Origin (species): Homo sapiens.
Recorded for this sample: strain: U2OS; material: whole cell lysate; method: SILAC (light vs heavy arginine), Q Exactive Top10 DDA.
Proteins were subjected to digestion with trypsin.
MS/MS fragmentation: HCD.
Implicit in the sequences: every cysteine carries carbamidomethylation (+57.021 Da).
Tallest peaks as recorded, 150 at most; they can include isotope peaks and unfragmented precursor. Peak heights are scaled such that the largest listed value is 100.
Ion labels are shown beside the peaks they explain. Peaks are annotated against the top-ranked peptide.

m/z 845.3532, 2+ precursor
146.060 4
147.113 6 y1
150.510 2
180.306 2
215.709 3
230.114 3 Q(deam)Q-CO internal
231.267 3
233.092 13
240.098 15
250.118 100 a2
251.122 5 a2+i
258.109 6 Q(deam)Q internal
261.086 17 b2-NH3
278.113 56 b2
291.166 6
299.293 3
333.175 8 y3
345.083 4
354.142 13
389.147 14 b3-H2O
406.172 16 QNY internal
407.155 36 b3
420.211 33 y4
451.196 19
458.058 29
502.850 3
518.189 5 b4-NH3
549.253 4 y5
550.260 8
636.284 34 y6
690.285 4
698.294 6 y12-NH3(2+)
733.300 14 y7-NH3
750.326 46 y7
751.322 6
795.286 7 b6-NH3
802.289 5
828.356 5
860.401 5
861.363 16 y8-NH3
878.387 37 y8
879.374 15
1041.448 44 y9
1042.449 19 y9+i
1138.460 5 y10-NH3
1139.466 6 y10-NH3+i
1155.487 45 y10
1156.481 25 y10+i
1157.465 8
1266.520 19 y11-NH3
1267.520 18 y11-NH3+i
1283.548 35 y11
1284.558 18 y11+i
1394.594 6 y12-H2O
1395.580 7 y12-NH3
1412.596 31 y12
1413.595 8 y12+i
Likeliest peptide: NYQ(deam)QNYQNSESGEK
Confidence: near certain
Modifications: deamidation on Q3
Chemical formula: C69H100N20O30
Monoisotopic mass: 1688.6914 Da
Error: +0.3 ppm
Intensity explained: 81%
Source protein: Y-box-binding protein 1 (YBX1, P67809)
Taxon: Homo sapiens
Measured neutral mass: 1688.692 Da
Residues the ladder does not order: N1-Y2, G12-E13